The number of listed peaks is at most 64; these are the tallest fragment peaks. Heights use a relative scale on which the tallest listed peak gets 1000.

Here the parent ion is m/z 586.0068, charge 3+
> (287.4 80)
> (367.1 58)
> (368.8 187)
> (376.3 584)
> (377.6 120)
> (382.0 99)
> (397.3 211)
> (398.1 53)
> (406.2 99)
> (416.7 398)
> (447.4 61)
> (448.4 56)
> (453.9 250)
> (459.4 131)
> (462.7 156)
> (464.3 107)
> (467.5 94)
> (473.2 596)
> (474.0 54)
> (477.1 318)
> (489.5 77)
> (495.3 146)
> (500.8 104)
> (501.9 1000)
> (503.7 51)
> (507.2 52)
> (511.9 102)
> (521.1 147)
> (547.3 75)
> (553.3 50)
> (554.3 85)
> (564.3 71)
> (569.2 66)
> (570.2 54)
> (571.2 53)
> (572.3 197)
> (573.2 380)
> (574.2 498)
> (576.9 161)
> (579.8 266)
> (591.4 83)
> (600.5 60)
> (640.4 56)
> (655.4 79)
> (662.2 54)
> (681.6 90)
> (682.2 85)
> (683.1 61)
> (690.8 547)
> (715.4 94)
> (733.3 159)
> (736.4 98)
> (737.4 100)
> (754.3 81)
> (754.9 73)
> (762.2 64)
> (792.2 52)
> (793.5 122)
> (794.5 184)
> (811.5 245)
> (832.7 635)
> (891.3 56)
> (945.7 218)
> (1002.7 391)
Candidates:
  [TMT6plex]-FVGEAVLGYNTK[TMT6plex] (near certain)
Modified residues: a TMT 6/10/11-plex tag on the N-terminus and a TMT 6/10/11-plex tag on K12
Theoretical neutral mass: 1754.9973 Da
Mass error: +0.7 ppm
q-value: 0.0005
Source protein: Uncharacterized protein (PAPYR_7833, A0ABQ8UBZ2)
Protein's organism: Paratrimastix pyriformis
Peak assignments: y1 = 376.3 | y2 = 477.1 | y3 = 591.4 | y4 = 754.3 | y5 = 811.5 | y6²⁺ = 462.7 | b5 = 733.3 | b6 = 832.7 | b6²⁺ = 416.7 | b7 = 945.7 | b7²⁺ = 473.2 | b8 = 1002.7 | b8²⁺ = 501.9 | b10²⁺ = 640.4 | y4-NH3 = 737.4 | y5-H2O = 793.5 | y5-NH3 = 794.5 | y6-H2O²⁺ = 453.9 | b7-H2O²⁺ = 464.3 | y11²⁺ or b11²⁺ = 690.8

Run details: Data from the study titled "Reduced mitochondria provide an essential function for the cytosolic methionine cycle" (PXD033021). The sample derives from Paratrimastix pyriformis. Sample conditions: material: cells; tmt channels: differential centrifugation subcellular fractions (LOPIT). Protein digestion was performed with trypsin. Measured on Orbitrap Fusion (CID). Fragment m/z values are accurate only to about 0.5.